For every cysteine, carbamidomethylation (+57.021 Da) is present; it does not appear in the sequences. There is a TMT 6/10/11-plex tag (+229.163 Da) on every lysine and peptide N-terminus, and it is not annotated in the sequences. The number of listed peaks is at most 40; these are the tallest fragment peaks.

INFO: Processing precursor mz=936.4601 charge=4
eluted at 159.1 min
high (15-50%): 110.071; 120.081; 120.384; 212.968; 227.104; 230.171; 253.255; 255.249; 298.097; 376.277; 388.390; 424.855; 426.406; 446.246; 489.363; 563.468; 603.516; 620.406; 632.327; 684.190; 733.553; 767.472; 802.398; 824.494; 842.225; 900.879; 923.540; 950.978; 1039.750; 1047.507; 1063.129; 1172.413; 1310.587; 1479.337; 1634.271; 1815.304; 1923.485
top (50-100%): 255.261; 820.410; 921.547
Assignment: DTWTSPEMCPIWAEHQHCVINPGFMLK [very likely]
Calculated monoisotopic mass: 3741.7970 Da
Explained intensity: 37%
Bonds covered: 9 of 26
Protein's organism: Mytilus galloprovincialis
Precursor neutral mass: 3741.811 Da
Residues whose order the peaks leave open: D1-T2, T4-S5, P6-N21
Peak identities:
110.071,imm. H
120.081,imm. F
230.171,tag ion
376.277,y(1)+
446.246,b(2)+
489.363,y(2)+
620.406,y(3)+
632.327,b(3)+
767.472,y(4)+
802.398,b(5)-H2O+
820.410,b(5)+
824.494,y(5)+
921.547,y(6)+

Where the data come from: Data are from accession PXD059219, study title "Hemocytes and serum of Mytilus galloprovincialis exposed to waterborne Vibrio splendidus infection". Sample organism: Mytilus galloprovincialis. Conditions of this sample: run type: fraction series; material: hemocytes; tmt mix: 5 control and 5 Vibrio splendidus infected pools; fraction: high pH fraction 7. The peptides result from digestion with trypsin. Recorded on LTQ Orbitrap Elite.